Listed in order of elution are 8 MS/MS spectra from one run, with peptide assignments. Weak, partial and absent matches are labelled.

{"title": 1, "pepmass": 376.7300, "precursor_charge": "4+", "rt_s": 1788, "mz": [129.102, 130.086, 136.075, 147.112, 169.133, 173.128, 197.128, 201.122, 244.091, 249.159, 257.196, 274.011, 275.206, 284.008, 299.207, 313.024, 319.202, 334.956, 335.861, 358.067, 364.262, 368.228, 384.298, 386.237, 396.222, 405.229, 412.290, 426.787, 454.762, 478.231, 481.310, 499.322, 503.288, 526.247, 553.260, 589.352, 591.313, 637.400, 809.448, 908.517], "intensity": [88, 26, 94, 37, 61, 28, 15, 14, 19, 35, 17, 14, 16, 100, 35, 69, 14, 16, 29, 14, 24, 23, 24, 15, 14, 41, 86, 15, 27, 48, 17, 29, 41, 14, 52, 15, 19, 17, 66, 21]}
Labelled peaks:
y(1)	147.11
y(2)	275.21
y(5)	637.40
y(5) 2+	319.20
y(7)	809.45
y(7) 2+	405.23
y(8)	908.52
y(8) 2+	454.76
y(9) 2+	503.29
y(9) 3+	335.86
b(3)	299.21
b(4)	412.29
b(5)	499.32
y(1)-H2O	129.10
y(1)-NH3	130.09
y(2)-H2O	257.20
y(7)-H2O 2+	396.22
b(5)-H2O	481.31
a(4)	384.30
internal-PV-CO	169.13
internal-IS-CO	173.13
internal-PV	197.13
internal-IS	201.12
internal-GDA	244.09
immonium Y	136.08
Call: KGIISPVGDAYKKK
Confidence in the match: probable
Calculated monoisotopic mass: 1502.8821 Da | Precursor mass error: +5.9 ppm | Share of listed intensity explained: 65% | Cleavages seen: 8 of 13 | Protein's organism: Homo sapiens | Neutral mass: 1502.891 Da | Residues whose order the peaks leave open: K1-I3, G8-D9, A10-K12

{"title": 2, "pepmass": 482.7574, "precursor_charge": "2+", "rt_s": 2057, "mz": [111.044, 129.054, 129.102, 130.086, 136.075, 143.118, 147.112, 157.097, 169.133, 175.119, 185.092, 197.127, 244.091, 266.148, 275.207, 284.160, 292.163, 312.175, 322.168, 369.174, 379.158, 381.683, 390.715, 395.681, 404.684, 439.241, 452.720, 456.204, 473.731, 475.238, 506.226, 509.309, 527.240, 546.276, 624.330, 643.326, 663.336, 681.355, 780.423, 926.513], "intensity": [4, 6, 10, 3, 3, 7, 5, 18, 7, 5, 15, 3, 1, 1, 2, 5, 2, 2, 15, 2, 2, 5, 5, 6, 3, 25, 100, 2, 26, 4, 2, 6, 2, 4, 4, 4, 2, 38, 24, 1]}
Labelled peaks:
y(1)	147.11
y(2)	275.21
y(4)	509.31
y(5)	624.33
y(6)	681.36
y(7)	780.42
y(7) 2+	390.72
y(8) 2+	439.24
b(2)	185.09
b(3)	284.16
b(5)	456.20
b(6)	527.24
y(1)-H2O	129.10
y(1)-NH3	130.09
b(3)-H2O	266.15
a(2)	157.10
internal-PV-CO	169.13
internal-PV	197.13
internal-GDA	244.09
internal-YK	292.16
internal-PVGD	369.17
immonium Y	136.08
Call: SPVGDAYKK
Confidence in the match: confident
Calculated monoisotopic mass: 963.5025 Da | Precursor mass error: -2.4 ppm | Share of listed intensity explained: 48% | Cleavages seen: 8 of 8 | Protein's organism: Homo sapiens | Neutral mass: 963.500 Da | Residues whose order the peaks leave open: none

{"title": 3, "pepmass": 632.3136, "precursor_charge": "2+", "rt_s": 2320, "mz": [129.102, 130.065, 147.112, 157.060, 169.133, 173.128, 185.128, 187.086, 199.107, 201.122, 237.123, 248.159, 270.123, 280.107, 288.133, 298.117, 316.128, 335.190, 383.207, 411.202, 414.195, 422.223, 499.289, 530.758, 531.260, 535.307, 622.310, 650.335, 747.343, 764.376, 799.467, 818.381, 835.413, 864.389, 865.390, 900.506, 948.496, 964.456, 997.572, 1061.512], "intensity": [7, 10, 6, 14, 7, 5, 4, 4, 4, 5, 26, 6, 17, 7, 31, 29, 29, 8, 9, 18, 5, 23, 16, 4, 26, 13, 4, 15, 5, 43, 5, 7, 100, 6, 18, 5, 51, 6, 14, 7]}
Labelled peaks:
y(1)	147.11
y(2)	248.16
y(3)	335.19
y(4)	422.22
y(5)	535.31
y(6)	650.34
y(7)	764.38
y(8)	835.41
y(9)	948.50
b(2)	316.13
y(1)-H2O	129.10
y(7)-NH3	747.34
y(8)-NH3	818.38
b(2)-H2O	298.12
b(3)-H2O	411.20
a(2)	288.13
internal-IS-CO	173.13
internal-IA	185.13
internal-IS	201.12
internal-IAND	414.20
Call: EWIANDISSTK
Confidence in the match: confident
Calculated monoisotopic mass: 1262.6143 Da | Precursor mass error: -1.3 ppm | Share of listed intensity explained: 66% | Cleavages seen: 9 of 10 | Protein's organism: Homo sapiens | Neutral mass: 1262.613 Da | Residues whose order the peaks leave open: E1-W2

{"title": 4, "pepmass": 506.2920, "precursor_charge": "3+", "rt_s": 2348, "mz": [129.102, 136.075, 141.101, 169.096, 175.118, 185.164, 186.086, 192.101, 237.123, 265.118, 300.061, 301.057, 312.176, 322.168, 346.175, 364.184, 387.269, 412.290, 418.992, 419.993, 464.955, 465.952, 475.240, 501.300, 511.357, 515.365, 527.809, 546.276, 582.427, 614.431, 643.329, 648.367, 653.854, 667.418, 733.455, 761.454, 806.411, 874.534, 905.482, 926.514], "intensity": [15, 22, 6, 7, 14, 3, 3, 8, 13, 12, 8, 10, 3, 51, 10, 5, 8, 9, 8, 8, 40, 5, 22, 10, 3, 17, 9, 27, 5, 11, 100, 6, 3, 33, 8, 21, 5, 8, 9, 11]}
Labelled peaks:
y(1)	175.12
y(2)	312.18
y(3)	475.24
y(4)	546.28
y(5)	643.33
y(5) 2+	322.17
y(8)	926.51
y(9) 2+	527.81
internal-PA-CO	141.10
internal-PA	169.10
internal-KGLI	412.29
immonium Y	136.08
Call: [Carbamyl]-YKKKGLIPAYHR
Confidence in the match: probable
Calculated monoisotopic mass: 1515.8674 Da | Precursor mass error: -8.7 ppm | Share of listed intensity explained: 49% | Cleavages seen: 7 of 11 | Protein's organism: Homo sapiens | Neutral mass: 1515.854 Da | Residues whose order the peaks leave open: Y1-K3, G5-I7

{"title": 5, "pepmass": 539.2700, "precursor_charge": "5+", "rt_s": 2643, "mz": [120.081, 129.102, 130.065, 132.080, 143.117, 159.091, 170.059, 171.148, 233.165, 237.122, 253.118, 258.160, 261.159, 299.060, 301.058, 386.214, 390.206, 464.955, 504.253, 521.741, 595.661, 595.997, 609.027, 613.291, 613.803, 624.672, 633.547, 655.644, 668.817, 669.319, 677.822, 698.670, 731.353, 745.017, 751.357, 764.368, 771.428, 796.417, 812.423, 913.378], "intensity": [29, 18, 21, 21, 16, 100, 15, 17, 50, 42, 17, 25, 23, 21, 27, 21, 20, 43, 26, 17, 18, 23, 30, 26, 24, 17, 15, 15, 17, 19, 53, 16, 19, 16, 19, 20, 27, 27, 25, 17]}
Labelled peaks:
y(4)	390.21
y(5)	504.25
y(8)	913.38
y(12) 2+	677.82
y(13) 2+	751.36
y(12)-H2O 2+	668.82
immonium F	120.08
y(12)-H2O 2+ M+1	669.32
Call: N[Deamidated]PITNMHLRLFELAKDYMNGTGR
Confidence in the match: unlikely
Competing matches: NPITN[Deamidated]MHLRLFELAKDYMNGTGR (unlikely)
Too few site-determining ions to place the modification firmly.
Neutral mass: 2691.314 Da

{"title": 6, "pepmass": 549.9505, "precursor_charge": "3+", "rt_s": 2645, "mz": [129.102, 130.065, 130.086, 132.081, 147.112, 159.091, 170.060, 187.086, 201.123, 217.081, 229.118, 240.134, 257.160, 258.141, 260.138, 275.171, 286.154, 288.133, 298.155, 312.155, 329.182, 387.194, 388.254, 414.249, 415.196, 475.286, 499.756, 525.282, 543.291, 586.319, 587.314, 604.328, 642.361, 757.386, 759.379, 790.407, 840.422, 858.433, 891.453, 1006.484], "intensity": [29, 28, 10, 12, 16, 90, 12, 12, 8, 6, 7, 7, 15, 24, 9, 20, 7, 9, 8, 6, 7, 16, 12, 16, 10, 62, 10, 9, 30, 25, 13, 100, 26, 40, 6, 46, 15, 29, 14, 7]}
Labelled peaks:
y(1)	147.11
y(2)	275.17
y(3)	388.25
y(4)	475.29
y(5)	604.33
y(6)	790.41
y(7)	891.45
y(8)	1006.48
b(3)	414.25
b(4)	543.29
b(5)	642.36
b(6)	757.39
b(7)	858.43
y(1)-H2O	129.10
y(1)-NH3	130.09
y(2)-H2O	257.16
y(2)-NH3	258.14
y(5)-H2O	586.32
y(6)-NH3 2+	387.19
b(2)-NH3	298.16
b(4)-H2O	525.28
b(7)-H2O	840.42
internal-SL	201.12
internal-DT	217.08
internal-VE	229.12
internal-TW-CO	260.14
internal-WV	286.15
internal-TW	288.13
internal-SLQ	329.18
internal-WVE	415.20
immonium W	159.09
Call: KWVEVDTWESLQK
Confidence in the match: confident
Calculated monoisotopic mass: 1646.8304 Da | Precursor mass error: -0.5 ppm | Share of listed intensity explained: 87% | Cleavages seen: 10 of 12 | Protein's organism: Homo sapiens | Neutral mass: 1646.830 Da | Residues whose order the peaks leave open: K1-V3

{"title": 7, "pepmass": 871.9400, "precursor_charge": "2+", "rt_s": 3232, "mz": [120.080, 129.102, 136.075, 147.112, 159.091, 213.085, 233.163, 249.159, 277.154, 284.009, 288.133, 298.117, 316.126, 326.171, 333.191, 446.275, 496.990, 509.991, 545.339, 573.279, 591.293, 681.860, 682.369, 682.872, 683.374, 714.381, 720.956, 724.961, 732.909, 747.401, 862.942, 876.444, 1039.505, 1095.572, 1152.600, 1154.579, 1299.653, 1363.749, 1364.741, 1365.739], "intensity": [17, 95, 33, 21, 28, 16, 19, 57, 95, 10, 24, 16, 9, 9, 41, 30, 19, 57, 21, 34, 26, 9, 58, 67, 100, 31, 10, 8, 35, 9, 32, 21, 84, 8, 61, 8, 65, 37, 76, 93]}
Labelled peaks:
y(1)	147.11
y(2)	333.19
y(3)	446.28
y(4)	545.34
y(6)	747.40
y(7)	876.44
y(8)	1039.51
y(9)	1152.60
y(10)	1299.65
y(11) 2+	714.38
y(1)-H2O	129.10
immonium F	120.08
immonium Y	136.08
immonium W	159.09
Call: DAQKFIYESDVLWK picked at isotope +1
Confidence in the match: probable
Calculated monoisotopic mass: 1740.8723 Da | Share of listed intensity explained: 37% | Cleavages seen: 10 of 13 | Protein's organism: Homo sapiens | Neutral mass: 1741.865 Da (M+1 peak) | Residues whose order the peaks leave open: D1-Q3, S9-D10

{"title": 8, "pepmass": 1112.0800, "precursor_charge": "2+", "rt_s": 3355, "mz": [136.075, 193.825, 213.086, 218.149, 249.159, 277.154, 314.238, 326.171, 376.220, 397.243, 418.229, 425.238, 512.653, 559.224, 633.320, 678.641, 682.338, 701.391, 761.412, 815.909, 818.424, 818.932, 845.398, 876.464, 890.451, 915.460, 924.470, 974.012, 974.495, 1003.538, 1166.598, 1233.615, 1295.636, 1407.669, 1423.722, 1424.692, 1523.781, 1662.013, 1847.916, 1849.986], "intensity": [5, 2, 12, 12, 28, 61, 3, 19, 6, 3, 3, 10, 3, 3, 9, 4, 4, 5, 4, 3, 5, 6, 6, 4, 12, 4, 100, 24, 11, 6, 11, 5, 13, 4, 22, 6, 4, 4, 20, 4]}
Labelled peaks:
y(6)	761.41
y(7)	890.45
y(8)	1003.54
y(9)	1166.60
y(10)	1295.64
y(11)	1423.72
y(13) 2+	818.42
y(15)	1847.92
y(15) 2+	924.47
y(16) 2+	974.01
b(2)	277.15
b(3)	376.22
b(6)	701.39
y(15)-H2O 2+	915.46
a(2)	249.16
internal-PDL	326.17
immonium Y	136.08
y(13) 2+ M+1	818.93
Call: YLVPDLVQEYIEKHNLYS
Confidence in the match: probable
Calculated monoisotopic mass: 2222.1259 Da | Precursor mass error: +8.8 ppm | Share of listed intensity explained: 75% | Cleavages seen: 10 of 17 | Protein's organism: Homo sapiens | Neutral mass: 2222.145 Da | Residues whose order the peaks leave open: Y1-L2, P4-D5, K13-S18

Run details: Biological source: Homo sapiens. The data were collected using HCD fragmentation.